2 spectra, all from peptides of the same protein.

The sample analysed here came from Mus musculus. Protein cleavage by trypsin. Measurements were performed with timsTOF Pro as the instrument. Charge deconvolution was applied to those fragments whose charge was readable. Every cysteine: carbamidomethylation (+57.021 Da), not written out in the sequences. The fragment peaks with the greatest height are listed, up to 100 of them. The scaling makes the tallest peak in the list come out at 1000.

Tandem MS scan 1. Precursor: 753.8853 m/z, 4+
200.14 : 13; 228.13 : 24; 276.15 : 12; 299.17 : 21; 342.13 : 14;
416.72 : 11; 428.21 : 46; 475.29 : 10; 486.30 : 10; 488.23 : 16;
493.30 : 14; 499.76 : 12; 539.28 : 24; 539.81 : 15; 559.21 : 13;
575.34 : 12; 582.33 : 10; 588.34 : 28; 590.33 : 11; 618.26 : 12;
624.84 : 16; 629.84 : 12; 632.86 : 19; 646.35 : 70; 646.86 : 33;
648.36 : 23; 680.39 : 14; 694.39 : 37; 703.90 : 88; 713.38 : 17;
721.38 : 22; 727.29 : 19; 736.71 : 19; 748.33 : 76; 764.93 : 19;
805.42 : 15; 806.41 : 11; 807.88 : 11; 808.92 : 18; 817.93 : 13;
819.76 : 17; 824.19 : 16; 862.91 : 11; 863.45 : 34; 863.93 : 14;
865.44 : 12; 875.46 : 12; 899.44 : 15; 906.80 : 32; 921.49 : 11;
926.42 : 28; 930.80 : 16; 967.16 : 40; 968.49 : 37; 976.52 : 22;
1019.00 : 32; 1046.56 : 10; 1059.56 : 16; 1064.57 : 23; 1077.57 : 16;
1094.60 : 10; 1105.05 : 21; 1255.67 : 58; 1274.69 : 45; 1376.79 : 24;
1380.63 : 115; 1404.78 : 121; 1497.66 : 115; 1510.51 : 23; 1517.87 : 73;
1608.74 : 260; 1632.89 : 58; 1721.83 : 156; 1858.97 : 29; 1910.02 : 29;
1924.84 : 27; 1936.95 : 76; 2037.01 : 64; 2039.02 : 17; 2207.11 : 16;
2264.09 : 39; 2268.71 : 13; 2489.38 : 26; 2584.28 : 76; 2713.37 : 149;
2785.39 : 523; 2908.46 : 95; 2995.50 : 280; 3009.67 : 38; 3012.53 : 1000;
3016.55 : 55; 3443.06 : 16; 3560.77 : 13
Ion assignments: y2 +EK (276.15) | y4 +PD (488.23) | y8 (926.42) | y12 (1380.63) | y13++ +D (748.33) | y14 +L (1608.74) | y15 +L (1721.83) | y16++ +K(+86.04) (968.49) | y17 +T (2037.01) | y17++ (1019.00) | y19 +GL (2207.11) | y21+++ +HL (819.76) | y24 +AEQ (2785.39) | b2 +NL (228.13) | b3 +A (299.17) | b4 +E (428.21) | b7 +QHL (806.41) | b8 +G (863.45) | b9 +L (976.52) | b10 +T (1077.57) | b10++ (539.28) | b11++ +K(+86.04) (646.35) | b12 +L (1404.78) | b13 +L (1517.87) | b14 +D (1632.89) | b16 +PE (1858.97) | b10-H2O (1059.56) | b11-NH3 (1274.69) | b12-NH3++ (694.39) | b16-NH3++ (921.49) | a2 (200.14) | a12 (1376.79) | parent (3012.53) | int(DPE) (342.13)
Top candidate: NLAEQHLGLTK(+86.04)LLDPEDISVDHPDEK
Reliability: 90%

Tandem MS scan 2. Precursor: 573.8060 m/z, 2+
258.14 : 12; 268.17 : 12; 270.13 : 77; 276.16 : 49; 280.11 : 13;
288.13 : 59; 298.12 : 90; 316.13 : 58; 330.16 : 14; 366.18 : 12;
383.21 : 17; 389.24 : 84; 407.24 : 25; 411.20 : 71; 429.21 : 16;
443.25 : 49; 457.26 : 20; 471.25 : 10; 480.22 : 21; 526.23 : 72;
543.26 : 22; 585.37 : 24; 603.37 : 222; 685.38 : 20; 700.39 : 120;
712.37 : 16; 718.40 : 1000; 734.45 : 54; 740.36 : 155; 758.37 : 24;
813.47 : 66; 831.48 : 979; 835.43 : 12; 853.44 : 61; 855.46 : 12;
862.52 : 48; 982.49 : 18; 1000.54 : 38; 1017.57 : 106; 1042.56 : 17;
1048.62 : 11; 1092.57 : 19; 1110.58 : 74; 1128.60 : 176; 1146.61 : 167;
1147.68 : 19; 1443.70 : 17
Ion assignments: y2 +EK (276.16) | y3 +I (389.24) | y4 +K(+86.04) (603.37) | y5 +D (718.40) | y6 +L (831.48) | y7 +W (1017.57) | b2 +EW (316.13) | b3 +L (429.21) | b5 +DK(+86.04) (758.37) | y2-H2O (258.14) | y4-H2O (585.37) | y5-H2O (700.39) | y6-H2O (813.47) | y6-H2O++ (407.24) | y7-NH3 (1000.54) | b2-H2O (298.12) | b3-H2O (411.20) | b4-H2O (526.23) | b5-H2O (740.36) | b6-H2O (853.44) | b7-H2O (982.49) | a2 (288.13) | parent (1146.61) | int(DK(+86.04)) (330.16) | int(LDK(+86.04)) (443.25) | int(K(+86.04)IE) (457.26)
Top candidate: EWLDK(+86.04)IEK
Reliability: 90%

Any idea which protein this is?
Spectrin beta chain, non-erythrocytic 1 (Sptbn1, Q62261).